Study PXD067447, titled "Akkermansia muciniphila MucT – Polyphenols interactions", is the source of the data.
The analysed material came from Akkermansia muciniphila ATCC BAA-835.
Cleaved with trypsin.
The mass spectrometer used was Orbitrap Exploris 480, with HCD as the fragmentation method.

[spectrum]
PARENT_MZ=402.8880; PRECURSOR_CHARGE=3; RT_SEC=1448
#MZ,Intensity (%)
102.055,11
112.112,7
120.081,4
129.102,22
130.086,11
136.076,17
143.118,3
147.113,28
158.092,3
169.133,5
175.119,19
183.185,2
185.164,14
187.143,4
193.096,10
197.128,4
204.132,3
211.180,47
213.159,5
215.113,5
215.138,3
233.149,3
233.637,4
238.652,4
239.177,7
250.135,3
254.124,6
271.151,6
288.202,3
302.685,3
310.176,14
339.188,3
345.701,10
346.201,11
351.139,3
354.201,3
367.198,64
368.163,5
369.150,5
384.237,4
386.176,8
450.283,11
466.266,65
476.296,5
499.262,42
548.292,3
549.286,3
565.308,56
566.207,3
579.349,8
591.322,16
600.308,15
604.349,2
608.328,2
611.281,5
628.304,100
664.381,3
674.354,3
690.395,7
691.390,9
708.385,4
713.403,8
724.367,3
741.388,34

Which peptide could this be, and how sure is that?
NRLDELVGYK (firm, 99%)

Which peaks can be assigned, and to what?
imm(E) = 102.055, y1-H2O = 129.102, y1-NH3 = 130.086, imm(Y) = 136.076, y1 = 147.113, internal LV-CO = 185.164, internal LV = 213.159, y4^2+ = 233.637, b4^2+ = 250.135, b2-NH3 = 254.124, b2 = 271.151, y2 = 310.176, y3 = 367.198, b3 = 384.237, y4 = 466.266, b4 = 499.262, y5 = 579.349, a5 = 600.308, b5-NH3 = 611.281, b5 = 628.304, b6-NH3 = 724.367, b6 = 741.388

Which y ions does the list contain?
y1, y2, y3, y4 and y5.

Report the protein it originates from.
GTPase Obg (obg, B2UQ30), residues 338 to 347.